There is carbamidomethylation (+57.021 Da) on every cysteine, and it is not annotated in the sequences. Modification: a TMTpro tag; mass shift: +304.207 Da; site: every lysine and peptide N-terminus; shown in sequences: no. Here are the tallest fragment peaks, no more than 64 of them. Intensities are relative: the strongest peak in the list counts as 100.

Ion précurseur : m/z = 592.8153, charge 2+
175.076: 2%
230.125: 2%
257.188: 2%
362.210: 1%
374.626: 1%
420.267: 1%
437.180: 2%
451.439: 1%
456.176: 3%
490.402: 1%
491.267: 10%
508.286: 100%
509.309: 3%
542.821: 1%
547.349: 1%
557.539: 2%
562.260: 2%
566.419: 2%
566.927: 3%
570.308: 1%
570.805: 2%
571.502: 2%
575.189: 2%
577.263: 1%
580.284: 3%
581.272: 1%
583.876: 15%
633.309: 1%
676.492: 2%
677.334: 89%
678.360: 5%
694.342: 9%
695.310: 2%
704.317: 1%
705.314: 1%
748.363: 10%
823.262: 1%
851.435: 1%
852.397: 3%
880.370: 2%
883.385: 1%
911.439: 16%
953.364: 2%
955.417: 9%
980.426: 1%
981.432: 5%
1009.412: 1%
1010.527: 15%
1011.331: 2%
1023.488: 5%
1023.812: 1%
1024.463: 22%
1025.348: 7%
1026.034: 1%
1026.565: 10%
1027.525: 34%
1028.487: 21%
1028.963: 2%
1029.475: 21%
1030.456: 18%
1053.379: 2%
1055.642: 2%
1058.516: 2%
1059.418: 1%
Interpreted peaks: {"508.286": "y4", "694.342": "y6 +AD", "491.267": "b2 +GE", "677.334": "b4 +AD", "748.363": "b5 +A", "911.439": "b6 +Y", "1010.527": "b7 +V"}
Best match: GEADAYVR, probability 99%
Modifications: only the fixed ones
Chemical formula: C45[13C]7H82N12[15N]2O17
Theoretical neutral mass: 1183.6158 Da
Mass error: +0.2 ppm
Share of listed intensity explained: 50%
Backbone bonds with an ion: 5 of 7
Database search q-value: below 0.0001
Protein: Cytosine deaminase (KY5_4766c, A0A291QE80)
Organism: Streptomyces formicae
Precursor neutral mass: 1183.616 Da

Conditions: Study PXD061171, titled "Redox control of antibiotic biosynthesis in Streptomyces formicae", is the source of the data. Taxonomy: Streptomyces formicae. Conditions of this sample: material: whole-cell biomass; medium: SFM agar; time: 5 days growth. Protease used: trypsin. Tandem mass spectra were obtained on Orbitrap Eclipse by means of CID fragmentation.